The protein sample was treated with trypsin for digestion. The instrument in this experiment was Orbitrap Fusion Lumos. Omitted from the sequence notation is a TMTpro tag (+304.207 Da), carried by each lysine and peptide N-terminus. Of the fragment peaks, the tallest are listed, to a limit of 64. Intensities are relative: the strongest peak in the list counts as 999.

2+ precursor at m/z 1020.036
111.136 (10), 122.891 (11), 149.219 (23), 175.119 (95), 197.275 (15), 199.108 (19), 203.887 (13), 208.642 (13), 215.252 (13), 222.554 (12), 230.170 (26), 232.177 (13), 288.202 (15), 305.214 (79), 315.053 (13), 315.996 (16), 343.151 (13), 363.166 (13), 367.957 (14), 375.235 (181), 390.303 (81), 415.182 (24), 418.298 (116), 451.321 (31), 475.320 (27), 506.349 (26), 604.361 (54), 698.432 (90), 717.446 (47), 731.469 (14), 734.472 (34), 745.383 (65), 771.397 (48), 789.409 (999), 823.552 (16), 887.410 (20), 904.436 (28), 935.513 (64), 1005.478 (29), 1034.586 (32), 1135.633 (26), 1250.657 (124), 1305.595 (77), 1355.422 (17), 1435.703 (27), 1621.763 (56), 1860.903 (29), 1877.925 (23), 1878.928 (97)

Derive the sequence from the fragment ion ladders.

The precursor m/z of 1020.036 at charge 2+ translates to a neutral mass of 2038.057 Da.

y-ion ladder, read starting at the C-terminus, from H2O plus a proton (19.018):
y1 175.119: +156.101 = R
y2 288.202: +113.083 = L/I
y3 375.235: +87.033 = S
y? 789.409: +414.174 = a gap, not read here
y? 904.436: +115.027 = D
y? 1005.478: +101.042 = T
y? 1435.703: +430.225 = a gap, not read here
y? 1621.763: +186.060 = a gap that could be W, or A + D, or E + G
From the last y ion to the intact peptide (MH+): 417.30 = L/I with the terminal +304.21

From a start of one proton (1.007), the b ions read from the N-terminal end:
b1 418.298: +417.291 = L/I with the terminal +304.21
b2 475.320: +57.022 = G
b3 604.361: +129.041 = E
b4 717.446: +113.085 = L/I
b? 935.513: +218.067 = a gap that could be A + M(+15.99), or M + S
b? 1034.586: +99.073 = V
b? 1135.633: +101.047 = T
b? 1250.657: +115.024 = D

Together the steps give LGEL[218.067 Da]VTD[414.174 Da]SLR, with each open stretch written as its mass. L is written for L/I.

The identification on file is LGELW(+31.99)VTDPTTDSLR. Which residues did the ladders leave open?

218.067 = W(+31.99) (calculated 218.069)
414.174 = PTTD (calculated 414.175)
Its calculated mass is 2038.054 Da, and the precursor gives 2038.057.

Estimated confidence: fairly high, 90%
Fragment annotation:
175.12	y1
199.11	internal PT
288.20	y2
305.21	whole tag
375.24	y3
390.30	a1
415.18	internal TDPT
418.30	b1
475.32	b2
604.36	b3
717.45	b4
771.40	y7-H2O
789.41	y7
887.41	y8-NH3
904.44	y8
935.51	b5
1005.48	y9
1034.59	b6
1135.63	b7
1250.66	b8
1305.60	y11-NH3
1435.70	y12
1621.76	y14